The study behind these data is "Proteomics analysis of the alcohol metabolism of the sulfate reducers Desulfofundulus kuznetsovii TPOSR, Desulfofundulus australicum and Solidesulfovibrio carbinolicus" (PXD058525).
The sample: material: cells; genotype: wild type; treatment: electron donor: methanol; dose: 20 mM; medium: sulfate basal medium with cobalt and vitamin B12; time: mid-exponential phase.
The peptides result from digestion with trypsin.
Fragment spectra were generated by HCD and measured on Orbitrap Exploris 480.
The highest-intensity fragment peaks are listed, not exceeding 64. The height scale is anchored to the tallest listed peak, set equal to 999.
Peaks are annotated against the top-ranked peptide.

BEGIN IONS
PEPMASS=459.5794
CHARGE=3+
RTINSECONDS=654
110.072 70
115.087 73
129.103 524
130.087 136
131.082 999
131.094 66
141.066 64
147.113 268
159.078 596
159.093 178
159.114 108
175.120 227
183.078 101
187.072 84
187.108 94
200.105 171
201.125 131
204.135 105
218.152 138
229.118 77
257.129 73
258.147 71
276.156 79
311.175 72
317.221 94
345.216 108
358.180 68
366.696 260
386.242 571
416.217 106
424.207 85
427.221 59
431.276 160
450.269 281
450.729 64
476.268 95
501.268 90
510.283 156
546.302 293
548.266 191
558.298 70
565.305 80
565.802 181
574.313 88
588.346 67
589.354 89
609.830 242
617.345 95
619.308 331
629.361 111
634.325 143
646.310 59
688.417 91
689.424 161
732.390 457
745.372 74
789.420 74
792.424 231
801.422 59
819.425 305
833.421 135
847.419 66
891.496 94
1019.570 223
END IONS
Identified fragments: y(1)+ at 147.11; y(2)+ at 218.15; y(4)+ at 386.24; y(5)+ at 501.27; y(6)+ at 629.36; y(7)+ at 792.42; y(8)+ at 891.50; y(10)+ at 1019.57; y(10)++ at 510.28; y(11)++ at 574.31; y(12)++ at 609.83; b(2)+ at 159.08; b(4)+ at 358.18; y(1)-H2O+ at 129.10; y(1)-NH3+ at 130.09; y(2)-NH3+ at 201.13; y(11)-H2O++ at 565.31; y(11)-NH3++ at 565.80; b(2)-H2O+ at 141.07; a(2)+ at 131.08; internal-AQ at 200.11
Likeliest peptide: SAAQGAVYKDPAAK
Probability correct: 0.99
Also possible: none close
Formula: C60H97N17O20 | Calculated monoisotopic mass: 1375.7096 Da | Backbone bonds with an ion: 10 of 13 | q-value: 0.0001 | Protein match: Dihydroxy-acid dehydratase (ilvD, A0A4P6HF65) | Protein positions: 545-558 | Observed mass: 1375.716 Da | Stretches of unproven order: S1-A2, G5-A6, P11-A12